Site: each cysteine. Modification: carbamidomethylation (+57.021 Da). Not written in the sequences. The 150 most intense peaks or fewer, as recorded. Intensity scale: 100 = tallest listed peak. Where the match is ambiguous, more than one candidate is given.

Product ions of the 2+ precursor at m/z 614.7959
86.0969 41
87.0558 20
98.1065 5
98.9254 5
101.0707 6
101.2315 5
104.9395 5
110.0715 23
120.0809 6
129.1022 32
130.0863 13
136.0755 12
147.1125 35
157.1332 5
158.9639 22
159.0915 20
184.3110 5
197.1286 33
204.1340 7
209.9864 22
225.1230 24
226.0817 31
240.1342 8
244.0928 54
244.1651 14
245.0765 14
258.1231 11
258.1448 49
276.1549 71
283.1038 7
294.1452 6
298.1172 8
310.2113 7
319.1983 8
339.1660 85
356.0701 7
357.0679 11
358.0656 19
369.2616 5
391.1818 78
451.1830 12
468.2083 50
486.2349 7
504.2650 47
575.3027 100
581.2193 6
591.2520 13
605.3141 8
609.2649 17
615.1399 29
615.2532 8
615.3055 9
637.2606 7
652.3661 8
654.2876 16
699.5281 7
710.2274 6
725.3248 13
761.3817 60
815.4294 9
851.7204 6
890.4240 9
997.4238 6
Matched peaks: y1 +K = 147.1125; y2 +E = 276.1549; y3 +D = 391.1818; y4 +I = 504.2650; y5 +A = 575.3027; y6 +W = 761.3817; y7 +E = 890.4240; b2 +[Gln->pyro-Glu]-QL = 225.1230; b3 +N = 339.1660; b4 +E = 468.2083; b5 +W = 654.2876; b6 +A = 725.3248; y1-H2O = 129.1022; y1-NH3 = 130.0863; y2-H2O = 258.1448; b4-NH3 = 451.1830; b5-NH3 = 637.2606; a2 = 197.1286; internal-NE-H2O = 226.0817; internal-NE = 244.0928; internal-DE = 245.0765; internal-WA = 258.1231; internal-WAID = 486.2349; immonium L/I = 86.0969; immonium N = 87.0558; immonium Q = 101.0707; immonium W = 159.0915
Top hit: [Gln->pyro-Glu]-QLNEWAIDEK - near certain
Modified residues: cyclisation to pyroglutamate on the N-terminus | Calculated monoisotopic mass: 1227.5772 Da | Precursor error: +0.1 ppm | Backbone bonds with an ion: 8 of 9 | Protein match: Uncharacterized protein (NCAV_0571, A0A2K5AQ67) | Residues the ladder does not order: Q1-L2

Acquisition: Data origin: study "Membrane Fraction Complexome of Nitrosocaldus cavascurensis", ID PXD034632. The specimen is from Candidatus Nitrosocaldus cavascurensis. The study investigates the subunit composition of the archaeal ammonia monooxygenase (AMO) complex using blue-native PAGE complexome profiling of membrane protein complexes. This dataset covers the thermophilic ammonia-oxidizing archaeon Nitrosocaldus cavascurensis, grown as a bioreactor batch culture; selected gel bands from one membrane preparation were analysed by mass spectrometry. The proteins underwent trypsin digestion. Spectrometer: Q Exactive HF. These are deconvoluted peaks, so an ion of higher charge, the precursor included, can appear at its 1+ m/z.